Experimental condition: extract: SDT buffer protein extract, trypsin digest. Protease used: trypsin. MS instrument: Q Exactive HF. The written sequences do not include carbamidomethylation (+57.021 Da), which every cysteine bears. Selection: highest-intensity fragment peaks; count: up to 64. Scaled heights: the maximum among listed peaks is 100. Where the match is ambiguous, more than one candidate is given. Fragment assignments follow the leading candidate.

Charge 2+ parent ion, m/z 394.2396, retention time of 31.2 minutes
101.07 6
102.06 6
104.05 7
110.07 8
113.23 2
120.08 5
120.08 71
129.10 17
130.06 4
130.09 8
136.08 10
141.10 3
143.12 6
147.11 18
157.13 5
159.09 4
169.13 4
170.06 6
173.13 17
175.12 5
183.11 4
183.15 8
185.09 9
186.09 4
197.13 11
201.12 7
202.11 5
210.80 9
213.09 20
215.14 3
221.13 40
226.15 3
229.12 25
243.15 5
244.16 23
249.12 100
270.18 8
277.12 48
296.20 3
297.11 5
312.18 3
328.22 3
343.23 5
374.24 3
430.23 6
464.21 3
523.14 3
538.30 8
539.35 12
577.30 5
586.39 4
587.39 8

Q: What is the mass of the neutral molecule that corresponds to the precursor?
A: With 1.00728 as the proton mass, (m/z − 1.00728) × 2 = 786.465 Da.

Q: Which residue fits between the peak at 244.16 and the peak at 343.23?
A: Gap 99.07: valine (V), residue mass 99.07.

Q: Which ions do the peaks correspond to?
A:
imm. F	120.08
y1-H2O	129.10
y1-NH3	130.09
y1	147.11
int PV-CO	169.13
int PV	197.13
a2	221.13
y2-H2O	226.15
y2	244.16
b2	249.12
y5^2	270.18
int PVV	296.20
y3	343.23
y5	539.35

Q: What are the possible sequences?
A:
1. TFPVVPK, 90%

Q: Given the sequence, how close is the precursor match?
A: Using the theoretical m/z of 394.2393, one obtains an error of +0.9 ppm.

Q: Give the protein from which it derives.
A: 2-amino-3-ketobutyrate coenzyme A ligase, mitochondrial (LOC116306389, A0A6P8J2K4, Actinia tenebrosa), residues 382 to 388.

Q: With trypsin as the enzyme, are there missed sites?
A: Count: 0.